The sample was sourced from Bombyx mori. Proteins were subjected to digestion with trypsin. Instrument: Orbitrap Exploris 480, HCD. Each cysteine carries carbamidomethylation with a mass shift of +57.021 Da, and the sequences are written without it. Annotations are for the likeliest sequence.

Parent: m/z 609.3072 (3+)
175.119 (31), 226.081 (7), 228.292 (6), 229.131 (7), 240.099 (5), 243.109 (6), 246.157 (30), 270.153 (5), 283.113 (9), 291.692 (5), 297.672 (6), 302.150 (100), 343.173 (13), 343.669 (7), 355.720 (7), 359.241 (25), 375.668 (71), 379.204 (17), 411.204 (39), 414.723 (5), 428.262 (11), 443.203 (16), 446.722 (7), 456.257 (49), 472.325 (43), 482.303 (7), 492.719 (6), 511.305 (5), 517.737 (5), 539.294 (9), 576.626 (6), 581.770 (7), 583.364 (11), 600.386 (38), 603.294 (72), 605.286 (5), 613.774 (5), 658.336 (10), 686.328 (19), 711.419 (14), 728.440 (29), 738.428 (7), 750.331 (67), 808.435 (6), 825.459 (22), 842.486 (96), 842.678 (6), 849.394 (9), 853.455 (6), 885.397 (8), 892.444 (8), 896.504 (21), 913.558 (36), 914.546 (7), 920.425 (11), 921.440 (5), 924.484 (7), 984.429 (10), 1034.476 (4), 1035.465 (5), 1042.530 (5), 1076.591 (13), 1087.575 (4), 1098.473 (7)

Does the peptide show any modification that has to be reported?
Yes, report oxidation on M5 and oxidation on M6.

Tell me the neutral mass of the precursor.
1824.900 Da, the result of (m/z minus 1.00728) times 3.

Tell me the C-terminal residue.
That is arginine (R).

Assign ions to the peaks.
175.119 = y1 +R, 246.157 = y2 +A, 359.241 = y3 +L, 472.325 = y4 +L, 600.386 = y5 +Q, 728.440 = y6 +Q, 842.486 = y7 +N, 1076.591 = y9 +YA, 343.173 = b3 +RGE, 456.257 = b4 +I, 603.294 = b5 +M(ox), 302.150 = b5++, 750.331 = b6 +M(ox), 375.668 = b6++, 984.429 = b8 +YA, 492.719 = b8++, 1098.473 = b9 +N, 613.774 = b10++ +Q, 229.131 = y2-NH3, 583.364 = y5-NH3, 711.419 = y6-NH3, 825.459 = y7-NH3, 896.504 = y8-NH3, 539.294 = b5-CH4SO, 686.328 = b6-CH4SO, 849.394 = b7-CH4SO, 920.425 = b8-CH4SO, 1034.476 = b9-CH4SO, 428.262 = a4, 243.109 = internal-NQ

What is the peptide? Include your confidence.
RGEIM(ox)M(ox)YANQQLLAR
ID confidence: 99%
Alternatives: -

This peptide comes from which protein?
Sex-specific storage-protein 1 (SP1, P09179), residues 264 to 278; the same sequence is also encoded elsewhere (other genes: 1).

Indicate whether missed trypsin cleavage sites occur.
1 missed, following R1.

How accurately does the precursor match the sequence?
m/z calculated: 609.3064. Resulting error: +1.3 ppm.

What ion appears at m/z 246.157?
The ion y2 accounts for m/z 246.157: the last 2 residues (AR), charge 1+.